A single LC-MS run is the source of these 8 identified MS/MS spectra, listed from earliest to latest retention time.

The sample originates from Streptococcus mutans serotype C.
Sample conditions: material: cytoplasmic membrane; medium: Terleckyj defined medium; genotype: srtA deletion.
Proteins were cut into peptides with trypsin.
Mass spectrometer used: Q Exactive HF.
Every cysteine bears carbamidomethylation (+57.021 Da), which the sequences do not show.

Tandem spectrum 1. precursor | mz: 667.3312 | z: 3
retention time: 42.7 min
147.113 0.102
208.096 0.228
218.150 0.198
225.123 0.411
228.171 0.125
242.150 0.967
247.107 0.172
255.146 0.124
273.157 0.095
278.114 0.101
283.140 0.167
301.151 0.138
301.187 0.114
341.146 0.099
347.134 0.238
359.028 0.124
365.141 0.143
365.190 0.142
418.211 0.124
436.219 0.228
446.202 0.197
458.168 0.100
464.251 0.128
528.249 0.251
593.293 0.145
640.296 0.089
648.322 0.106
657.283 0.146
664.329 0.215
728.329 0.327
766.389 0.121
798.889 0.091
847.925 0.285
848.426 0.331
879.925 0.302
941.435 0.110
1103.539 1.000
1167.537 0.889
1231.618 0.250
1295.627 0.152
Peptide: IQYGGSVKPENVAEYM[Oxidation]AK 0.99
Assignments:
147.113 0.102 (y1+)
208.096 0.228 (none)
218.150 0.198 (y2+)
225.123 0.411 (b2-NH3+)
228.171 0.125 (internal VK)
242.150 0.967 (b2+)
247.107 0.172 (none)
255.146 0.124 (none)
273.157 0.095 (none)
278.114 0.101 (internal YGG)
283.140 0.167 (none)
301.151 0.138 (internal GGSV)
301.187 0.114 (y3-CH4SO+)
341.146 0.099 (internal PEN)
347.134 0.238 (none)
359.028 0.124 (none)
365.141 0.143 (none)
365.190 0.142 (y3+)
418.211 0.124 (none)
436.219 0.228 (none)
446.202 0.197 (none)
458.168 0.100 (none)
464.251 0.128 (y4-CH4SO+)
528.249 0.251 (y4+)
593.293 0.145 (y5-CH4SO+)
640.296 0.089 (internal PENVAE)
648.322 0.106 (y11++)
657.283 0.146 (y5+)
664.329 0.215 (y6-CH4SO+)
728.329 0.327 (y6+)
766.389 0.121 (none)
798.889 0.091 (none)
847.925 0.285 (y16-CH4SO++)
848.426 0.331 (y16-CH4SO++ 13C)
879.925 0.302 (y16++)
941.435 0.110 (y8+)
1103.539 1.000 (y10-CH4SO+)
1167.537 0.889 (y10+)
1231.618 0.250 (none)
1295.627 0.152 (y11+)

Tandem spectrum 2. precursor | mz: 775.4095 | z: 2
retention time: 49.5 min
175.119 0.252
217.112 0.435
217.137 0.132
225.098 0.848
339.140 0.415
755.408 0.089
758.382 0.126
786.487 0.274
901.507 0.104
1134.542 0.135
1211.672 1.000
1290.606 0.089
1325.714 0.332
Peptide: SHNPNVDAIGTIVGR 0.90
Assignments:
175.119 0.252 (y1+)
217.112 0.435 (none)
217.137 0.132 (none)
225.098 0.848 (b2+)
339.140 0.415 (b3+)
755.408 0.089 (none)
758.382 0.126 (none)
786.487 0.274 (y8+)
901.507 0.104 (y9+)
1134.542 0.135 (none)
1211.672 1.000 (y12+)
1290.606 0.089 (none)
1325.714 0.332 (y13+)

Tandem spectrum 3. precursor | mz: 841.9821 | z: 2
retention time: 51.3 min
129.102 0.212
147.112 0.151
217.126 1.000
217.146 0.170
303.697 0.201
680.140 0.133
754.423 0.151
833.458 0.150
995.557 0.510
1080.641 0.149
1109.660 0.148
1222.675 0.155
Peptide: RLEQINLQLNQSVK 0.90
Assignments:
129.102 0.212 (y1-H2O+)
147.112 0.151 (y1+)
217.126 1.000 (none)
217.146 0.170 (none)
303.697 0.201 (none)
680.140 0.133 (none)
754.423 0.151 (b6+)
833.458 0.150 (p-NH3++)
995.557 0.510 (b8+)
1080.641 0.149 (none)
1109.660 0.148 (none)
1222.675 0.155 (b10+)

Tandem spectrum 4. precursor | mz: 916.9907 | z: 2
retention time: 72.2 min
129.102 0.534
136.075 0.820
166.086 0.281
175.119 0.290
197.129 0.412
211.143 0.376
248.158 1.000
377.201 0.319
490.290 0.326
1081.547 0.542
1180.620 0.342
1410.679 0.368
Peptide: VPILFSHSEAVYIETK 0.90
Assignments:
129.102 0.534 (y1-H2O+)
136.075 0.820 (imm Y)
166.086 0.281 (none)
175.119 0.290 (none)
197.129 0.412 (b2+)
211.143 0.376 (internal PI)
248.158 1.000 (y2+)
377.201 0.319 (y3+)
490.290 0.326 (y4+)
1081.547 0.542 (b10+)
1180.620 0.342 (b11+)
1410.679 0.368 (y12+)

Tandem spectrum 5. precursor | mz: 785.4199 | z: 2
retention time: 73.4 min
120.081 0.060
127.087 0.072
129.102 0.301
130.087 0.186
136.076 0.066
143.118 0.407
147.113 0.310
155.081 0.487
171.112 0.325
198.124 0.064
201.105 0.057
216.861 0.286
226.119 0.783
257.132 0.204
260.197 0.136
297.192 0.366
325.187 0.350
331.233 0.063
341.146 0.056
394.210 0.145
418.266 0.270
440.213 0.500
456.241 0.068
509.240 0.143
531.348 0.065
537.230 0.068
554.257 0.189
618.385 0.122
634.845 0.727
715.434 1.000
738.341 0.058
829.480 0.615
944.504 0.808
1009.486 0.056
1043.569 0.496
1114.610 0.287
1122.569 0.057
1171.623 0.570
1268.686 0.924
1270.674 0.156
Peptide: GLMPGAVDNPSLSAIK 0.99
Assignments:
120.081 0.060 (none)
127.087 0.072 (internal PG-CO)
129.102 0.301 (y1-H2O+)
130.087 0.186 (y1-NH3+)
136.076 0.066 (none)
143.118 0.407 (a2+)
147.113 0.310 (y1+)
155.081 0.487 (internal PG)
171.112 0.325 (b2+)
198.124 0.064 (none)
201.105 0.057 (none)
216.861 0.286 (none)
226.119 0.783 (internal PGA)
257.132 0.204 (none)
260.197 0.136 (y2+)
297.192 0.366 (none)
325.187 0.350 (internal PGAV)
331.233 0.063 (y3+)
341.146 0.056 (none)
394.210 0.145 (none)
418.266 0.270 (y4+)
440.213 0.500 (internal PGAVD)
456.241 0.068 (internal PSLSA)
509.240 0.143 (none)
531.348 0.065 (y5+)
537.230 0.068 (none)
554.257 0.189 (internal PGAVDN)
618.385 0.122 (y6+)
634.845 0.727 (y13++)
715.434 1.000 (y7+)
738.341 0.058 (none)
829.480 0.615 (y8+)
944.504 0.808 (y9+)
1009.486 0.056 (none)
1043.569 0.496 (y10+)
1114.610 0.287 (y11+)
1122.569 0.057 (none)
1171.623 0.570 (y12+)
1268.686 0.924 (y13+)
1270.674 0.156 (none)

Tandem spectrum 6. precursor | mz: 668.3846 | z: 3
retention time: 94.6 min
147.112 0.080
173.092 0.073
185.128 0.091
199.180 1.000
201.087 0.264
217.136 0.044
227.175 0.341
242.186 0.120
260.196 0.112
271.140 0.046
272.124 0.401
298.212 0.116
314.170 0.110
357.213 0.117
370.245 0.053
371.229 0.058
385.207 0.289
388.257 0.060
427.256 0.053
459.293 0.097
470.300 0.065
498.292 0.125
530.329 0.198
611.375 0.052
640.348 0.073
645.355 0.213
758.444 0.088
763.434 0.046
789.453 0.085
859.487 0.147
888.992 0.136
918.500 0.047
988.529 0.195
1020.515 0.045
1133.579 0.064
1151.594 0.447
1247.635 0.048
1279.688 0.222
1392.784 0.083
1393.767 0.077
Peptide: LIAEALLKYETLDAAQIK 0.99
Assignments:
147.112 0.080 (y1+)
173.092 0.073 (internal AE-CO)
185.128 0.091 (internal IA)
199.180 1.000 (a2+)
201.087 0.264 (internal AE)
217.136 0.044 (none)
227.175 0.341 (b2+)
242.186 0.120 (y2-H2O+)
260.196 0.112 (y2+)
271.140 0.046 (internal AAQ)
272.124 0.401 (internal AEA)
298.212 0.116 (b3+)
314.170 0.110 (internal IAE)
357.213 0.117 (none)
370.245 0.053 (y3-H2O+)
371.229 0.058 (y3-NH3+)
385.207 0.289 (internal IAEA)
388.257 0.060 (y3+)
427.256 0.053 (b4+)
459.293 0.097 (y4+)
470.300 0.065 (a5+)
498.292 0.125 (b5+)
530.329 0.198 (y5+)
611.375 0.052 (b6+)
640.348 0.073 (y11++)
645.355 0.213 (y6+)
758.444 0.088 (y7+)
763.434 0.046 (none)
789.453 0.085 (none)
859.487 0.147 (y8+)
888.992 0.136 (y16++)
918.500 0.047 (none)
988.529 0.195 (y9+)
1020.515 0.045 (none)
1133.579 0.064 (y10-H2O+)
1151.594 0.447 (y10+)
1247.635 0.048 (none)
1279.688 0.222 (y11+)
1392.784 0.083 (y12+)
1393.767 0.077 (none)

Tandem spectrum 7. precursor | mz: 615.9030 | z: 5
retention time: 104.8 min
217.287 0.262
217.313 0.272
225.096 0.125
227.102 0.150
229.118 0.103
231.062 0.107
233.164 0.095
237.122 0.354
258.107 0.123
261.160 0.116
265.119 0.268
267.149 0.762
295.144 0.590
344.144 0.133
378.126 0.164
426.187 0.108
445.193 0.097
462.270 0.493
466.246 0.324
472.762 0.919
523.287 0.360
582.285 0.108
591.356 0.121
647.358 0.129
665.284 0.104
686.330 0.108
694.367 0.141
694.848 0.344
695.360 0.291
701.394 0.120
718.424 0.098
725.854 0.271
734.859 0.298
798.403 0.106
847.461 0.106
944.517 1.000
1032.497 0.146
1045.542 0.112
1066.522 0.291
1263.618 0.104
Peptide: FFMVDKQGLLFDDMDDLTPEQKPFAK 0.90
Assignments:
217.287 0.262 (none)
217.313 0.272 (none)
225.096 0.125 (none)
227.102 0.150 (internal PE)
229.118 0.103 (internal DL)
231.062 0.107 (internal DD)
233.164 0.095 (internal LF-CO)
237.122 0.354 (none)
258.107 0.123 (internal EQ)
261.160 0.116 (internal LF)
265.119 0.268 (none)
267.149 0.762 (a2+)
295.144 0.590 (b2+)
344.144 0.133 (internal DDL)
378.126 0.164 (internal FDD)
426.187 0.108 (b3+)
445.193 0.097 (internal DDLT)
462.270 0.493 (y4+)
466.246 0.324 (none)
472.762 0.919 (y8++)
523.287 0.360 (y9++)
582.285 0.108 (none)
591.356 0.121 (none)
647.358 0.129 (none)
665.284 0.104 (none)
686.330 0.108 (y12-NH3++)
694.367 0.141 (none)
694.848 0.344 (y12++)
695.360 0.291 (none)
701.394 0.120 (y6-NH3+)
718.424 0.098 (y6+)
725.854 0.271 (none)
734.859 0.298 (none)
798.403 0.106 (none)
847.461 0.106 (y7+)
944.517 1.000 (y8+)
1032.497 0.146 (none)
1045.542 0.112 (none)
1066.522 0.291 (b9+)
1263.618 0.104 (none)

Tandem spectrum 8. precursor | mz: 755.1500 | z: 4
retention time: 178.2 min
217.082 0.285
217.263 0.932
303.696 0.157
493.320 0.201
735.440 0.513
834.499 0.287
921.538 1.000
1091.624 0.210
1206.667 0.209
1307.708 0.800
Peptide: GETDTEIAVHLIGQFVTDGLSVLEAFKK 0.90
Assignments:
217.082 0.285 (internal TD)
217.263 0.932 (none)
303.696 0.157 (none)
493.320 0.201 (y4+)
735.440 0.513 (y6+)
834.499 0.287 (y7+)
921.538 1.000 (y8+)
1091.624 0.210 (y10+)
1206.667 0.209 (y11+)
1307.708 0.800 (y12+)